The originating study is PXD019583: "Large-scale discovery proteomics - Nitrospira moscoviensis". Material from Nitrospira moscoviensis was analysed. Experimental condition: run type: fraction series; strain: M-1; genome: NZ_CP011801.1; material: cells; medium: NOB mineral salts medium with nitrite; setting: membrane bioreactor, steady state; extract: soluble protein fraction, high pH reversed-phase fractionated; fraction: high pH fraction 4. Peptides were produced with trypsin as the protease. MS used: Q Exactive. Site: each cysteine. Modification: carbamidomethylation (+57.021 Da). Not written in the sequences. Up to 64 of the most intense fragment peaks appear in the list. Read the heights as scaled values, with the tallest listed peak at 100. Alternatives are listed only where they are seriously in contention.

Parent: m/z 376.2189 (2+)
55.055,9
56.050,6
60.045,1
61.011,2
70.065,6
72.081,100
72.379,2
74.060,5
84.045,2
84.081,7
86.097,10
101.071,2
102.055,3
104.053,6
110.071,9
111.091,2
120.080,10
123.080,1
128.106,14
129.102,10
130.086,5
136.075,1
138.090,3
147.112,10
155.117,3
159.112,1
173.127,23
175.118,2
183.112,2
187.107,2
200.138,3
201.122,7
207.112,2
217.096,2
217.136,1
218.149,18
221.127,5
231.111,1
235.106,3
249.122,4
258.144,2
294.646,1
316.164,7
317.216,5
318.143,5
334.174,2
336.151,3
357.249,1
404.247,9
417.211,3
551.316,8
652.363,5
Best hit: VTFSVAK - 0.99
Modified residues: none
Chemical formula: C35H58N8O10
Share of listed intensity explained: 76%
Bond coverage: 6 of 6
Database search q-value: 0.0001
Protein: ABC-type transport system, ATPase component (NITMOv2_1175, A0A0K2G9F7)
Protein's organism: Nitrospira moscoviensis
Peak assignments: {"147.112": "y1 +K", "218.149": "y2 +A", "317.216": "y3 +V", "404.247": "y4 +S", "551.316": "y5 +F", "652.363": "y6 +T", "201.122": "b2 +VT", "129.102": "y1-H2O", "130.086": "y1-NH3", "200.138": "y2-H2O", "183.112": "b2-H2O", "417.211": "b4-H2O", "173.127": "a2", "159.112": "int(SV-CO)", "187.107": "int(SV)", "207.112": "int(FS-CO)", "217.096": "int(FS-H2O)", "221.127": "int(TF-CO)", "231.111": "int(TF-H2O)", "235.106": "int(FS)", "249.122": "int(TF)", "258.144": "int(SVA)", "316.164": "int(FSV-H2O)", "318.143": "int(TFS-H2O)", "334.174": "int(FSV)", "336.151": "int(TFS)", "60.045": "immonium S", "72.081": "immonium V", "74.060": "immonium T", "84.081": "immonium K-NH3", "120.080": "immonium F"}